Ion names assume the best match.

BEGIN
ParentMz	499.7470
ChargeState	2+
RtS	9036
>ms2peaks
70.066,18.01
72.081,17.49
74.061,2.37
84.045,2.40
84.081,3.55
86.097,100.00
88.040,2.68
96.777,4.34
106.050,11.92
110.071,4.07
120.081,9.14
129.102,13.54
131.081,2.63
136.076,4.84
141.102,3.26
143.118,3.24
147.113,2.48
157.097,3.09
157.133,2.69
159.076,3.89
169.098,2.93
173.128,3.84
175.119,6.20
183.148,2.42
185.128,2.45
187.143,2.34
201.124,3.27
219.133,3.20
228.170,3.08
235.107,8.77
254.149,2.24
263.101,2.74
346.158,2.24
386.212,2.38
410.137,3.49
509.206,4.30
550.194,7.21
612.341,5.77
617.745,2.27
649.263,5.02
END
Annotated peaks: imm L/I = 86.097 | imm V = 72.081 | y1 = 106.050 | imm F = 120.081 | a2 = 235.107 | b4 = 509.206 | internal SA = 159.076 | b3 = 410.137 | y2-H2O = 201.124 | y2 = 219.133 | b2 = 263.101 | internal AI-CO = 157.133 | y1-H2O = 88.040 | internal SA-CO = 131.081 | internal AI = 185.128
Proposed peptide: FDM[Oxidation]VISAIS (60%); else another sequence or form (40%)

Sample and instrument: The sample: organism: Synechococcus; treatment: cyanophage infection. The digesting enzyme was trypsin. Fragment spectra were generated by HCD and measured on Q Exactive.